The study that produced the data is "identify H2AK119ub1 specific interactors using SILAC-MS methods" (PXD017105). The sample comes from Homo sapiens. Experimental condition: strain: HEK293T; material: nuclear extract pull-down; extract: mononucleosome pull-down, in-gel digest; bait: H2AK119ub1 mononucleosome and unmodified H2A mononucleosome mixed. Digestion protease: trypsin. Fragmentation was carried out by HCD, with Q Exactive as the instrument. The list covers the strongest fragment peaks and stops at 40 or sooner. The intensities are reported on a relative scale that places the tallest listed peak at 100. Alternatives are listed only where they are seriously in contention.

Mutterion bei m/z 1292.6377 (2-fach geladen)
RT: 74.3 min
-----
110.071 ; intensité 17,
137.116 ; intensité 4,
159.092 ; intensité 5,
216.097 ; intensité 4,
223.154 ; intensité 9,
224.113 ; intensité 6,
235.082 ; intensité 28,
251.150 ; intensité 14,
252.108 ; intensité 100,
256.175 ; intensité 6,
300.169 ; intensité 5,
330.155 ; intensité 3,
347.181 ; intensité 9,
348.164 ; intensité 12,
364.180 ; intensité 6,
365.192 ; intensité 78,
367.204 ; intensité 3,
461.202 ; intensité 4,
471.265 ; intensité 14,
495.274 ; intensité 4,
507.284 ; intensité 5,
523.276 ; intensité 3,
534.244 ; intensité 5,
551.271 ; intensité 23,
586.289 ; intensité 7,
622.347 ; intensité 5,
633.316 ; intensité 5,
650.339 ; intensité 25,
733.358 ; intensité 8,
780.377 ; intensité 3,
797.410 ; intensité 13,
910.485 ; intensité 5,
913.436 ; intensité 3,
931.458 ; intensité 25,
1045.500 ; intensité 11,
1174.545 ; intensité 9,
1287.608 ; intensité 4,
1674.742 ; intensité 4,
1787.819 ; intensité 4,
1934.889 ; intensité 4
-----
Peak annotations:
- immonium H, 110.071
- y1-H2O, 137.116
- immonium W, 159.092
- int. SQ, 216.097
- int. HI-CO, 223.154
- a2, 224.113
- b2-NH3, 235.082
- int. HI, 251.150
- b2, 252.108
- y2, 256.175
- int. IW, 300.169
- b3-H2O, 347.181
- b3-NH3, 348.164
- b3, 365.192
- y3-NH3, 367.204
- int. PTFD, 461.202
- y4, 471.265
- a4, 523.276
- b4-NH3, 534.244
- b4, 551.271
- y5, 586.289
- a5, 622.347
- b5-NH3, 633.316
- b5, 650.339
- y6, 733.358
- b6-NH3, 780.377
- b6, 797.410
- b7, 910.485
- y8, 931.458
- y9, 1045.500
- y10, 1174.545
Peptide: NHIWVFINC[+57.0215]LIENPTFDSQTK[+8.0142]
How sure: high, 99%
Modifications: carbamidomethylation on C9 and a heavy SILAC label on K21 | Calculated monoisotopic mass: 2583.2671 Da | Mass error: -2.4 ppm | Backbone bonds with an ion: 13 of 20 | Protein match: DNA topoisomerase 2-beta (TOP2B, Q02880) | Taxon: Homo sapiens | Measured neutral mass: 2583.261 Da | Order not shown by the fragments: N1-H2, N8-I11, P14-T15, S18-Q19, T20-K21